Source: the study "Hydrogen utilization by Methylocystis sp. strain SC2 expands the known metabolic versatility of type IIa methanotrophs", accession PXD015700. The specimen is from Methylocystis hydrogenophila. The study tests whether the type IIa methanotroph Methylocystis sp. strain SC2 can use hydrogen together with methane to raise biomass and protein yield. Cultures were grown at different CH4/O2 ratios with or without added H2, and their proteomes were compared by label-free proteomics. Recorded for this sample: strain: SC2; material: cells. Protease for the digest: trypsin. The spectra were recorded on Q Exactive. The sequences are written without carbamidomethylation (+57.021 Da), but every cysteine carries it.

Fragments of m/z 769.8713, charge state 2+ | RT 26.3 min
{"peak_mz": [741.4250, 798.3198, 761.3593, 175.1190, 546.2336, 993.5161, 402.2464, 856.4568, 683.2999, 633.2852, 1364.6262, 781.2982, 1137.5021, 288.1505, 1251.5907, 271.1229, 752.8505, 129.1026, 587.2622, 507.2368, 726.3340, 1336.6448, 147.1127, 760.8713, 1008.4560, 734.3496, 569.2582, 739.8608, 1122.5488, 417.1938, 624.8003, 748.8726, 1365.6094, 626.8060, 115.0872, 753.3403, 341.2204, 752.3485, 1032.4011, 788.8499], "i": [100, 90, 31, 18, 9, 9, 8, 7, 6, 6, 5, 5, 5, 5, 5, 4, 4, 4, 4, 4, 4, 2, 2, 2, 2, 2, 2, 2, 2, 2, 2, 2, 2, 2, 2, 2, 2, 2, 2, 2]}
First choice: MREEHDPIEQVR
Confidence: confident
Next best: nothing close
Modified residues: none
Molecular formula: C63H103N21O22S
Precursor error: -1.7 ppm
Order not shown by the fragments: M1-R2, P7-I8
Identified fragments:
| m/z | ion |
|---|---|
| 175.1190 | y1 |
| 271.1229 | b2-NH3 |
| 288.1505 | b2 |
| 402.2464 | y3 |
| 417.1938 | b3 |
| 546.2336 | b4 |
| 569.2582 | b9++ |
| 633.2852 | b10++ |
| 683.2999 | b5 |
| 741.4250 | y6 |
| 760.8713 | p-H2O++ |
| 761.3593 | p-NH3++ |
| 781.2982 | b6-NH3 |
| 798.3198 | b6 |
| 856.4568 | y7 |
| 993.5161 | y8 |
| 1008.4560 | b8 |
| 1122.5488 | y9 |
| 1137.5021 | b9 |
| 1251.5907 | y10 |
| 1364.6262 | b11 |